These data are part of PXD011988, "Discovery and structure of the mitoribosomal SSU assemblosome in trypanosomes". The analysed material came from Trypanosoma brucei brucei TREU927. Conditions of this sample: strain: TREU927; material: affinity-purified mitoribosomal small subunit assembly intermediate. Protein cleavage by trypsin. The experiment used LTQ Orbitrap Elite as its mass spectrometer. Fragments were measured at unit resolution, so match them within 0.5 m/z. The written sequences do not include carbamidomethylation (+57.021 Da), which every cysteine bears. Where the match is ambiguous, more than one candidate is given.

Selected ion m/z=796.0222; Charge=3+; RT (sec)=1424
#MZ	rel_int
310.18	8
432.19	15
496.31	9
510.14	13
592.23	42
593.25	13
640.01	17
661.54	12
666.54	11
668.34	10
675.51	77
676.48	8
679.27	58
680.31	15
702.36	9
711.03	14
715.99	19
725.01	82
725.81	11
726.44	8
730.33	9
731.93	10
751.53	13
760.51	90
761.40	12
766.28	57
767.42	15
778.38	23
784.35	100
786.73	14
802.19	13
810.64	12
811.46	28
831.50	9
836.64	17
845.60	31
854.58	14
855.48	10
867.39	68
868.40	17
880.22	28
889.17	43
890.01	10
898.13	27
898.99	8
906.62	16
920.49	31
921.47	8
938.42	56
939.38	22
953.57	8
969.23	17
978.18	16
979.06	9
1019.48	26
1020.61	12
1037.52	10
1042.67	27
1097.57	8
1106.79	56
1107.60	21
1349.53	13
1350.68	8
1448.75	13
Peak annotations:
- 432.19: y3
- 592.23: y4
- 679.27: y5
- 766.28: y6
- 867.39: y7
- 938.42: y8
- 1037.52: y9
- 1019.48: b9
- 640.01: b12 2+
- 675.51: b13 2+
- 1448.75: b14
- 725.01: b14 2+
- 760.51: b15 2+
- 854.58: b17 2+
- 898.13: b18 2+
- 978.18: b19 2+
- 1042.67: b20 2+
- 1106.79: b21 2+
- 731.93: y14-H2O 2+
- 666.54: b13-H2O 2+
- 715.99: b14-H2O 2+
- 751.53: b15-H2O 2+
- 845.60: b17-H2O 2+
- 1097.57: b21-H2O 2+
- 1349.53: b13 or y13-H2O
- 593.25: y4 iso1
- 680.31: y5 iso1
- 767.42: y6 iso1
- 868.40: y7 iso1
- 939.38: y8 iso1
- 1020.61: b9 iso1
Match: RYEGGEDVLSDGAVATSSCEQR (prob. 99%)
Modified residues: only the fixed ones; Precursor error: -2.3 ppm; Bond coverage: 11 of 21; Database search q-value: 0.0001; Neutral mass: 2385.045 Da; Order not fixed by the main ion series: R1-L9, S10-G12